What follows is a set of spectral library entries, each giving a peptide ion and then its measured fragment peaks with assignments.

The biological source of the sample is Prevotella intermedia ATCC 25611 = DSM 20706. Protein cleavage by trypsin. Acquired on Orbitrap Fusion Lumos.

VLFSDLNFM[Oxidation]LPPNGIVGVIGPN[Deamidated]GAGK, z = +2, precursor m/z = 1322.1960
x=113.883 | h=5; x=120.080 | h=15 | label=imm(F); x=129.102 | h=9 | label=y1-H2O; x=153.972 | h=8; x=175.119 | h=12; x=178.246 | h=16;
x=185.164 | h=8 | label=a2; x=189.578 | h=8; x=213.159 | h=10 | label=b2; x=227.205 | h=8; x=234.927 | h=10; x=274.825 | h=9;
x=295.110 | h=10 | label=FM[Oxidation] internal; x=309.157 | h=10 | label=PPN internal; x=332.193 | h=23 | label=y4; x=355.964 | h=10; x=447.219 | h=19 | label=y5; x=479.261 | h=22 | label=PPNGI internal;
x=526.270 | h=8; x=544.274 | h=35 | label=y6; x=550.331 | h=10; x=578.329 | h=28 | label=PPNGIV internal; x=601.295 | h=64 | label=y7; x=635.355 | h=10;
x=713.391 | h=9; x=714.380 | h=38 | label=y8; x=734.420 | h=34; x=847.502 | h=36; x=861.631 | h=11; x=870.469 | h=22 | label=y10;
x=936.469 | h=11; x=969.541 | h=20 | label=y11; x=1083.523 | h=12 | label=b9; x=1116.605 | h=28; x=1139.644 | h=11 | label=y13; x=1230.658 | h=11;
x=1307.922 | h=12; x=1350.752 | h=12 | label=y15; x=1389.818 | h=11; x=1429.773 | h=11; x=1430.770 | h=17 | label=y16-NH3; x=1447.790 | h=100 | label=y16;
x=1705.995 | h=11
Probability: 98%

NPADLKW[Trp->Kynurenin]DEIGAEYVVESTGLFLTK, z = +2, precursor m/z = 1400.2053
x=129.102 | h=30 | label=y1-H2O; x=136.075 | h=10 | label=imm(Y); x=147.113 | h=11 | label=y1; x=184.108 | h=10 | label=a2; x=212.103 | h=29 | label=b2; x=230.150 | h=8 | label=y2-H2O;
x=248.161 | h=31 | label=y2; x=265.130 | h=8 | label=b3-H2O; x=266.113 | h=13 | label=b3-NH3; x=283.141 | h=17 | label=b3; x=284.124 | h=26 | label=PAD internal; x=318.181 | h=14 | label=GLF internal;
x=361.244 | h=29 | label=y3; x=362.207 | h=10 | label=YVV internal; x=364.112 | h=9; x=380.156 | h=8 | label=b4-H2O; x=381.141 | h=27 | label=b4-NH3; x=397.209 | h=21 | label=PADL internal;
x=398.167 | h=100 | label=b4; x=460.239 | h=7; x=483.257 | h=29 | label=a5; x=494.225 | h=28 | label=b5-NH3; x=508.314 | h=34 | label=y4; x=511.252 | h=41 | label=b5;
x=520.240 | h=14; x=525.302 | h=10 | label=PADLK internal; x=621.336 | h=9 | label=b6-H2O; x=621.396 | h=12 | label=y5; x=639.345 | h=17 | label=b6; x=661.312 | h=8;
x=676.329 | h=9; x=678.419 | h=26 | label=y6; x=722.343 | h=19 | label=b13^2+; x=733.354 | h=12; x=779.470 | h=18 | label=y7; x=803.875 | h=11 | label=b14^2+;
x=811.412 | h=9 | label=b7-H2O; x=829.418 | h=12 | label=b7; x=830.411 | h=8; x=853.406 | h=15 | label=b15^2+; x=866.499 | h=38 | label=y8; x=944.454 | h=13 | label=b8;
x=959.438 | h=10; x=995.541 | h=48 | label=y9; x=1072.535 | h=12 | label=y19-NH3^2+; x=1073.493 | h=17 | label=b9; x=1094.610 | h=27 | label=y10; x=1145.573 | h=8;
x=1186.576 | h=24 | label=b10; x=1187.561 | h=7; x=1193.674 | h=15 | label=y11; x=1201.626 | h=10 | label=y21^2+; x=1219.637 | h=9; x=1343.188 | h=9 | label=y24^2+;
x=1343.670 | h=8; x=1356.742 | h=15 | label=y12; x=1391.710 | h=14; x=1443.672 | h=8 | label=b13; x=1485.783 | h=11 | label=y13; x=1556.831 | h=12 | label=y14;
x=1613.840 | h=40 | label=y15; x=1726.928 | h=17 | label=y16; x=1856.972 | h=10; x=1970.997 | h=10 | label=y18
Probability: 90%

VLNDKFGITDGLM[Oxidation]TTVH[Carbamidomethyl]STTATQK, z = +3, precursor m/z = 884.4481
x=110.071 | h=11 | label=imm(H); x=129.102 | h=100 | label=y1-H2O; x=130.086 | h=31 | label=y1-NH3; x=136.075 | h=29; x=147.112 | h=36 | label=y1; x=167.092 | h=11;
x=171.112 | h=12 | label=GI internal; x=185.164 | h=79 | label=a2; x=213.159 | h=53 | label=b2; x=226.118 | h=16; x=228.134 | h=13 | label=LN internal; x=230.077 | h=12 | label=ND internal;
x=230.113 | h=12 | label=TQ internal; x=235.144 | h=42; x=240.134 | h=14; x=244.129 | h=19 | label=DK internal; x=257.161 | h=14 | label=y2-H2O; x=258.145 | h=45 | label=y2-NH3;
x=263.138 | h=27; x=275.171 | h=21 | label=y2; x=323.135 | h=20; x=327.202 | h=17 | label=b3; x=341.145 | h=15; x=343.161 | h=21 | label=LND internal;
x=358.172 | h=22 | label=NDK internal; x=376.218 | h=25 | label=y3; x=442.229 | h=24 | label=b4; x=447.255 | h=12 | label=y4; x=465.735 | h=11 | label=y8^2+; x=505.240 | h=13 | label=NDKF internal;
x=548.304 | h=11 | label=y5; x=570.324 | h=13 | label=b5; x=649.352 | h=14 | label=y6; x=675.345 | h=14; x=699.380 | h=21 | label=b6-H2O; x=717.393 | h=36 | label=b6;
x=736.382 | h=30 | label=y7; x=774.410 | h=15 | label=b7; x=774.886 | h=16 | label=y14^2+; x=832.396 | h=10 | label=y15^2+; x=832.906 | h=12; x=850.925 | h=15;
x=851.426 | h=18 | label=y23^3+; x=863.115 | h=23 | label=precursor-CH4SO^3+; x=878.446 | h=12 | label=precursor-H2O^3+; x=879.443 | h=12; x=887.497 | h=13 | label=b8; x=930.462 | h=38 | label=y8;
x=935.979 | h=20 | label=y18-CH4SO^2+; x=939.458 | h=12 | label=y17^2+; x=959.969 | h=11; x=967.976 | h=21 | label=y18^2+; x=968.478 | h=29 | label=y18^2+ M+1; x=1000.997 | h=12;
x=1009.506 | h=17 | label=y19-CH4SO^2+; x=1029.532 | h=15 | label=y9; x=1033.005 | h=11 | label=y19-NH3^2+; x=1041.508 | h=36 | label=y19^2+; x=1130.578 | h=25 | label=y10; x=1160.591 | h=12 | label=b11;
x=1186.517 | h=12; x=1231.622 | h=19 | label=y11; x=1232.620 | h=20 | label=y11 M+1; x=1314.660 | h=20 | label=y12-CH4SO
Probability: 90%

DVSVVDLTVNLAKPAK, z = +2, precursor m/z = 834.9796
x=120.080 | h=7; x=129.102 | h=13 | label=y1-H2O; x=130.086 | h=5 | label=y1-NH3; x=147.113 | h=6 | label=y1; x=151.004 | h=5; x=159.112 | h=19;
x=169.097 | h=11 | label=PA internal; x=171.148 | h=5; x=172.071 | h=6; x=175.119 | h=5; x=187.107 | h=76 | label=a2; x=189.767 | h=5;
x=200.139 | h=13 | label=y2-H2O; x=215.102 | h=66 | label=b2; x=218.150 | h=8 | label=y2; x=228.134 | h=10 | label=NL internal; x=241.154 | h=5; x=284.124 | h=100 | label=b3-H2O;
x=286.177 | h=10 | label=VSV internal; x=299.172 | h=10 | label=NLA internal; x=302.135 | h=62 | label=b3; x=307.380 | h=5; x=314.172 | h=9 | label=VVD internal; x=315.166 | h=11 | label=TVN internal;
x=315.202 | h=54 | label=y3; x=327.203 | h=8 | label=VNL internal; x=355.198 | h=10; x=373.209 | h=12 | label=a4; x=383.193 | h=86 | label=b4-H2O; x=398.239 | h=7 | label=VNLA internal;
x=401.203 | h=38 | label=b4; x=411.224 | h=13; x=428.249 | h=7 | label=LTVN internal; x=443.298 | h=23 | label=y4; x=499.288 | h=13; x=510.291 | h=7;
x=514.336 | h=6 | label=y5; x=524.318 | h=8; x=623.707 | h=5; x=627.419 | h=7 | label=y6; x=634.881 | h=9 | label=y12^2+; x=656.363 | h=8;
x=658.267 | h=8; x=684.916 | h=6; x=709.385 | h=8; x=710.373 | h=6 | label=b7-H2O; x=727.392 | h=6; x=741.463 | h=24 | label=y7;
x=775.362 | h=11; x=811.419 | h=6 | label=b8-H2O; x=816.420 | h=6; x=826.464 | h=6 | label=precursor-NH3^2+; x=837.711 | h=7; x=840.530 | h=30 | label=y8;
x=941.576 | h=50 | label=y9; x=1054.662 | h=23 | label=y10; x=1152.664 | h=6 | label=y11-NH3; x=1169.689 | h=60 | label=y11; x=1268.757 | h=58 | label=y12; x=1350.777 | h=6;
x=1367.819 | h=7 | label=y13; x=1454.856 | h=11 | label=y14; x=1562.548 | h=6; x=1605.283 | h=6
Probability: 99%